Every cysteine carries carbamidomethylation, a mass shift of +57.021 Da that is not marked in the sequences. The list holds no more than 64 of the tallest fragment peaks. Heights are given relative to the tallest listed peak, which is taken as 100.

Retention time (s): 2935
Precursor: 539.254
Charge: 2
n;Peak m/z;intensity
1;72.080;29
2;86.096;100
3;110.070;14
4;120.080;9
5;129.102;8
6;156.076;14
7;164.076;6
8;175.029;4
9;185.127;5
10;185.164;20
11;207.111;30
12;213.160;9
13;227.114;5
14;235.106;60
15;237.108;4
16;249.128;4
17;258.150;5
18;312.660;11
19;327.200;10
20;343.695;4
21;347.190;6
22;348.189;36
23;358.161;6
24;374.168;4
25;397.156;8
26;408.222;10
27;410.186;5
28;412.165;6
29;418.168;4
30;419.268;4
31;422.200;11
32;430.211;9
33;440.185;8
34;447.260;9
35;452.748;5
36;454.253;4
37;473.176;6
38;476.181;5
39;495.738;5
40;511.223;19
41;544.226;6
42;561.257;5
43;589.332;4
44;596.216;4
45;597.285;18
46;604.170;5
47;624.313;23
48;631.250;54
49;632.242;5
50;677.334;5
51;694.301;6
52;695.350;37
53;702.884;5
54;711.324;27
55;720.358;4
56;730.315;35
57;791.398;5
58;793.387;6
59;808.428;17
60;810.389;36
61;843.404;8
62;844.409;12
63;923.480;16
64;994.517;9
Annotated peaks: 72.080: imm(V) | 86.096: imm(L/I) | 110.070: imm(H) | 120.080: imm(F) | 156.076: y1 | 185.164: int LV-CO | 207.111: a2 | 213.160: int LV | 227.114: y2 | 235.106: b2 | 348.189: b3 | 358.161: y3 | 419.268: a4 | 422.200: y8(2+) | 447.260: b4 | 473.176: y4 | 495.738: y9(2+) | 544.226: y5 | 631.250: y6 | 720.358: b7 | 730.315: y7 | 843.404: y8
Best match: SFLVSADMAH
Match probability: 99%
Molecular formula: C47H72N12O15S
Matched intensity: 54%
Precursor neutral mass: 1076.493 Da

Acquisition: Organism: Morus alba. Experimental condition: material: suspension culture cells; extract: total protein, phenol extraction, tryptic digest. Protease: trypsin. Fragmentation by CID; spectra measured on 6550 iFunnel Q-TOF LC/MS.